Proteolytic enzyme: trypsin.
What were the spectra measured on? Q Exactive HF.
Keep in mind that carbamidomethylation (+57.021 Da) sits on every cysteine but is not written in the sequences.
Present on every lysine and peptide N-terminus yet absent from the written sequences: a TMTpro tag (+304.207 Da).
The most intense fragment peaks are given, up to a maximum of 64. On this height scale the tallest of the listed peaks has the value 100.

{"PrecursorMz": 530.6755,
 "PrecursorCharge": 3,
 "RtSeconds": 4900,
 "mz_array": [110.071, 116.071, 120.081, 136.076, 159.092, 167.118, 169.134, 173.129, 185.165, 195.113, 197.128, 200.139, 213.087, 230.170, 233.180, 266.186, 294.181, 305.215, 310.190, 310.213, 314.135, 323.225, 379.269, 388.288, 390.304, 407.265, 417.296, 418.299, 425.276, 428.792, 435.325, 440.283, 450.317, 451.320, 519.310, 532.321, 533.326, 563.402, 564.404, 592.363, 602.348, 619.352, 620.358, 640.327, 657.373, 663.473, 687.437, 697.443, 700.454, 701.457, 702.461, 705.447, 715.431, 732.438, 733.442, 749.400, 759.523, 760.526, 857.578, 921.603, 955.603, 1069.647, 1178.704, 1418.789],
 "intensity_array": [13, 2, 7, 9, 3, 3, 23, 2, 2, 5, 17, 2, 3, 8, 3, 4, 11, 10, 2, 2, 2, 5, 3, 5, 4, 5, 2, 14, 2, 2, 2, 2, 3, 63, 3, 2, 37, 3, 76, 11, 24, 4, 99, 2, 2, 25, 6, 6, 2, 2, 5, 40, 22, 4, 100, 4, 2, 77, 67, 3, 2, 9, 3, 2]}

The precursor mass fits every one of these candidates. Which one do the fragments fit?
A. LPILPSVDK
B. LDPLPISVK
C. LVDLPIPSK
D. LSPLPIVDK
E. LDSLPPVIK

E

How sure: 99%
Annotated peaks:
167.118 int(PP-CO)
169.134 int(PV-CO)
195.113 int(PP)
197.128 int(PV)
294.181 int(PPV)
305.215 cleaved tag
310.213 int(PVI)
390.304 a1+
407.265 int(LPPV)
418.299 b1+
451.320 y1+
533.326 b2+
564.404 y2+
592.363 a3+
602.348 b3-H2O+
620.358 b3+
663.473 y3+
705.447 a4+
715.431 b4-H2O+
733.442 b4+
760.526 y4+
857.578 y5+